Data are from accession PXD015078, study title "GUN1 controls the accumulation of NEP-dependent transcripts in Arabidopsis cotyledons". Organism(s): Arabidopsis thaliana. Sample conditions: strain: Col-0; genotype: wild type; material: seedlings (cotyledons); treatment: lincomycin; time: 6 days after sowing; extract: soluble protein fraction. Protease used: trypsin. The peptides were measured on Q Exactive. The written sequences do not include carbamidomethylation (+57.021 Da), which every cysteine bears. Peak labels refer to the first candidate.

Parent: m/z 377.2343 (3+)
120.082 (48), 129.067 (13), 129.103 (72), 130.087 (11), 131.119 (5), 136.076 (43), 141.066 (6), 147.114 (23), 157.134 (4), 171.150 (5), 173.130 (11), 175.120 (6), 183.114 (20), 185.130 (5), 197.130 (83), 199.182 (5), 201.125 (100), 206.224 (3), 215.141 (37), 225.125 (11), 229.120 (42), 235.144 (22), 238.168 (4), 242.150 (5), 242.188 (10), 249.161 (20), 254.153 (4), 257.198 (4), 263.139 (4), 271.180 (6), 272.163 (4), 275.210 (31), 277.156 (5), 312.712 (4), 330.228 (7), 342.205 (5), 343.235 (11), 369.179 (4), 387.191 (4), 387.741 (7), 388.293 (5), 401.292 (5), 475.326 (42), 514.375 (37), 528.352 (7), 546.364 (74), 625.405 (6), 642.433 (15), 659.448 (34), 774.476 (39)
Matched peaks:
ion	m/z
y(1)	147.114
y(2)	275.210
y(3)	388.293
y(4)	475.326
y(4)++	238.168
y(5)	546.364
y(6)	659.448
y(6)++	330.228
y(7)	774.476
y(7)++	387.741
y(1)-H2O	129.103
y(1)-NH3	130.087
y(2)-H2O	257.198
y(5)-H2O	528.352
b(2)-H2O	225.125
a(2)	215.141
internal LAS-H2O	254.153
internal LAS	272.163
internal LLD	342.205
internal DLAS	387.191
ID: ELLDLASIKK
Reliability: 99%
Mods: none; Calculated monoisotopic mass: 1128.6754 Da; Mass error: +5.0 ppm; Cleavages seen: 7 of 9; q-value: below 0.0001; Stretches of unproven order: E1-L3